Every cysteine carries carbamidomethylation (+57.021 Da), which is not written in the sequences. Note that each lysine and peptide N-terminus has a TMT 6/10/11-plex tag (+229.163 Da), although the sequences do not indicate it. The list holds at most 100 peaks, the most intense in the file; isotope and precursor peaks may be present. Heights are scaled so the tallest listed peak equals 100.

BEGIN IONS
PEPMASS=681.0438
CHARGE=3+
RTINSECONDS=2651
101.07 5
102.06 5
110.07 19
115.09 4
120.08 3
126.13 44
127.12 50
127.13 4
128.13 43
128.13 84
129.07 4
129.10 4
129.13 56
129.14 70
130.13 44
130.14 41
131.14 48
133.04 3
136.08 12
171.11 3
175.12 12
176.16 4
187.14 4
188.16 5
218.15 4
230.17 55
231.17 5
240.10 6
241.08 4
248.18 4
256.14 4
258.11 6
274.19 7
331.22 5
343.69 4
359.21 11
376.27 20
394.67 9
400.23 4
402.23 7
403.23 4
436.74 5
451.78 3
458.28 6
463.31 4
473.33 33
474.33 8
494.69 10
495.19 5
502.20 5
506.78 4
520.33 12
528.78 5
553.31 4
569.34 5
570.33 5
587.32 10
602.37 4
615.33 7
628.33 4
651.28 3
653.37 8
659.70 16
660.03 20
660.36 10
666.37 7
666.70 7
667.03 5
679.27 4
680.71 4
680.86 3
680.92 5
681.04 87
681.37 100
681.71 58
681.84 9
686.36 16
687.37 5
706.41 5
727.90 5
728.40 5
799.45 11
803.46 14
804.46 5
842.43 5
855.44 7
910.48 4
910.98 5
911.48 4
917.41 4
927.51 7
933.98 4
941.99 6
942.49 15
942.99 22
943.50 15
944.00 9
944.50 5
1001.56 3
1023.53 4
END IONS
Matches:
* QQEALQEQAALEPK	confident
Modified residues: only the fixed ones
Precursor mass error: -7.9 ppm
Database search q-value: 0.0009
Source protein: CDK5 regulatory subunit-associated protein 3 (Cdk5rap3, Q99LM2)
Protein's organism: Mus musculus
Fragment annotation:
Q immonium: 101.07
E immonium: 102.06
tag reporter: 126.13
tag reporter: 127.12
tag reporter: 127.13
tag reporter: 128.13
tag reporter: 128.13
tag reporter: 129.13
tag reporter: 129.14
tag reporter: 130.13
tag reporter: 130.14
tag reporter: 131.14
intact tag: 230.17
intact tag isotope: 231.17
y1: 376.27
y2: 473.33
y2 isotope: 474.33
y3: 602.37
b3: 615.33
b4: 686.36
b4 isotope: 687.37
b5: 799.45
b6-NH3: 910.48
b6-NH3 isotope: 911.48
b6: 927.51
Looks chimeric with: EVEERPAPTPWGSK [z=3] - b2 458.28, y2 463.31, y3 520.33, b3 587.32, y4 706.41, y5 803.46, y7 1001.56

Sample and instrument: This one is from Mus musculus. The sample: material: CD4+ T cell blasts; extract: streptavidin affinity purification; mixed: p110δ-AviTag vs control pull-down, unstimulated vs TCR-stimulated. Digested with trypsin. These are HCD spectra acquired on Q Exactive Plus.